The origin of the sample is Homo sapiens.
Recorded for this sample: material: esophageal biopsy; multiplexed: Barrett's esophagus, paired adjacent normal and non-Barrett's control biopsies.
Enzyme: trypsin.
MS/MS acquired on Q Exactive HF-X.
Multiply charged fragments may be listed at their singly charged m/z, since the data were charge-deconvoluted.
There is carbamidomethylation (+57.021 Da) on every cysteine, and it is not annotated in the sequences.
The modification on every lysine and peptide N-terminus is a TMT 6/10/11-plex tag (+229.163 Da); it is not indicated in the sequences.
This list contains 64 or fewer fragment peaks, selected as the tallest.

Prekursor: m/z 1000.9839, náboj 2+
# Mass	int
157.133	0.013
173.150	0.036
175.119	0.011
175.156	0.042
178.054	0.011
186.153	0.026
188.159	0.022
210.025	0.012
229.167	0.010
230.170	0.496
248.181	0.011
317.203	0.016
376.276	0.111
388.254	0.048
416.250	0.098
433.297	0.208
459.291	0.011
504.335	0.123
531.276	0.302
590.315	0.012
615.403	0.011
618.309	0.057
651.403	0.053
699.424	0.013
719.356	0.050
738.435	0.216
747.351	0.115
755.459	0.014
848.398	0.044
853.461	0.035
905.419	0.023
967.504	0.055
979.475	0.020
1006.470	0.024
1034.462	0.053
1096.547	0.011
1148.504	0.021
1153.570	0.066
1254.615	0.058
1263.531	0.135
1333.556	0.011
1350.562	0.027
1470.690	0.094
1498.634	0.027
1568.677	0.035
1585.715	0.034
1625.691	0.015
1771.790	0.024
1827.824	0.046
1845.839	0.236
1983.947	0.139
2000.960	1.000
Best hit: WDSETGENDSFAGK 0.99
Molecular formula: C81[13C]8H131N19[15N]2O31
Calculated mass: 1999.9529 Da
Precursor error: +0.2 ppm
Explained intensity: 83%
Backbone bonds with an ion: 13 of 13
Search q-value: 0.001
Source protein: WD repeat-containing protein 1 (WDR1, O75083)
Neutral mass: 1999.953 Da
Residues whose order the peaks leave open: none
Labelled peaks: 376.276 y1 | 433.297 y2 | 504.335 y3 | 651.403 y4 | 738.435 y5 | 853.461 y6 | 967.504 y7 | 1096.547 y8 | 1153.570 y9 | 1254.615 y10 | 1470.690 y12 | 1585.715 y13 | 416.250 b1 | 531.276 b2 | 618.309 b3 | 747.351 b4 | 848.398 b5 | 905.419 b6 | 1034.462 b7 | 1148.504 b8 | 1263.531 b9 | 1350.562 b10 | 1568.677 b12 | 1625.691 b13 | 388.254 a1 | 590.315 a3 | 719.356 a4 | 1006.470 a7 | 2000.960 precursor | 230.170 whole tag